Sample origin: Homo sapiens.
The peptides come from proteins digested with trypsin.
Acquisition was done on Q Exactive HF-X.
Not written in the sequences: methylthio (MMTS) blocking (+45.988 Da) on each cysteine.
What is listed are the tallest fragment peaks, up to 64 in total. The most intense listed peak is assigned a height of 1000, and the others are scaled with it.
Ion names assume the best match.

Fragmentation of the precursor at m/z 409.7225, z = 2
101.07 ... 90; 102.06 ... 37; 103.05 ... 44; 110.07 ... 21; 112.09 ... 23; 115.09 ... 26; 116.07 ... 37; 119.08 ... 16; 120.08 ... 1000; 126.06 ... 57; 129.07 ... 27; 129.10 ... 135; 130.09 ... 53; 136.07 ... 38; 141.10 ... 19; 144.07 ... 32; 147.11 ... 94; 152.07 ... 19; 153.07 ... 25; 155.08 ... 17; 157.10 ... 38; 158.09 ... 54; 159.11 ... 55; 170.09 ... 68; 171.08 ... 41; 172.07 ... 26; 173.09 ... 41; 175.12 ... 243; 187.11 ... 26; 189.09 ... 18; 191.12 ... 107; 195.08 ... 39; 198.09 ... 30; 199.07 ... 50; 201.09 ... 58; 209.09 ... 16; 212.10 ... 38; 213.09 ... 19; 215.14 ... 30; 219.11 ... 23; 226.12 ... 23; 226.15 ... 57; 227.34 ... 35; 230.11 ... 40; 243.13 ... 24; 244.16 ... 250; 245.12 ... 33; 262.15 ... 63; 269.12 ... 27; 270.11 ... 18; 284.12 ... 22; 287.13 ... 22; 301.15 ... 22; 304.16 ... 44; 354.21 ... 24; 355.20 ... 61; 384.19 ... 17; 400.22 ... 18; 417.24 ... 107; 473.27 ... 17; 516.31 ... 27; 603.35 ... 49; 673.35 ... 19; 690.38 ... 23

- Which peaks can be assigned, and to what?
  175.12,y1 +R
304.16,y2 +E
417.24,y3 +L
516.31,y4 +V
603.35,y5 +S
690.38,y6 +S
158.09,y1-NH3
287.13,y2-NH3
400.22,y3-NH3
673.35,y6-NH3
198.09,b2-H2O
199.07,b2-NH3
384.19,b4-H2O
101.07,a1
102.06,immonium E
112.09,immonium R-NH3

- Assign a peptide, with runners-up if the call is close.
  QSSVLER
Match confidence: 99%

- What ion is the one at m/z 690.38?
  Assignment for m/z 690.38: y6, i.e. the last 6 residues (SSVLER), charge 1+.

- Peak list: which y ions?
  y1, y2, y3, y4, y5 and y6.

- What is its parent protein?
  Nucleoprotein TPR (TPR, P12270), residues 478 to 484.

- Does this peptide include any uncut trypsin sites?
  The peptide contains none.